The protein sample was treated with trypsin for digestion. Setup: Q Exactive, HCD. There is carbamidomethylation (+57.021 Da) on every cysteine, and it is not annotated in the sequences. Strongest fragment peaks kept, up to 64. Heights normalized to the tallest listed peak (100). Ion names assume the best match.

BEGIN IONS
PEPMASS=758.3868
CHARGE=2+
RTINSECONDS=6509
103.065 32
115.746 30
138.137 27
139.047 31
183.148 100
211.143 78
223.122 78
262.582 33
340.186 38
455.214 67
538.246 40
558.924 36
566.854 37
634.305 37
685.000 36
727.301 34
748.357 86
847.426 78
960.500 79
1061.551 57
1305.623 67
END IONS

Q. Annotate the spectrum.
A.
183.148	a2
211.143	b2
340.186	b3
455.214	b4
538.246	b5-H2O
634.305	y6
748.357	y7
847.426	y8
960.500	y9
1061.551	y10
1305.623	y12

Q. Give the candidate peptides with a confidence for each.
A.
  PLEDTIVNTGEATR (near certain)

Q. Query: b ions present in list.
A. b2, b3 and b4.

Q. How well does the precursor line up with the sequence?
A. The computed m/z is 758.3861; the error is therefore +0.9 ppm.

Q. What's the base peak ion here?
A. m/z 183.148, ion a2, the first 2 residues (PL), charge 1+, minus CO.

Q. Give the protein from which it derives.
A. Glucose-1-phosphate adenylyltransferase (LOC112289034, A0A2K1JTM4), residues 88 to 101.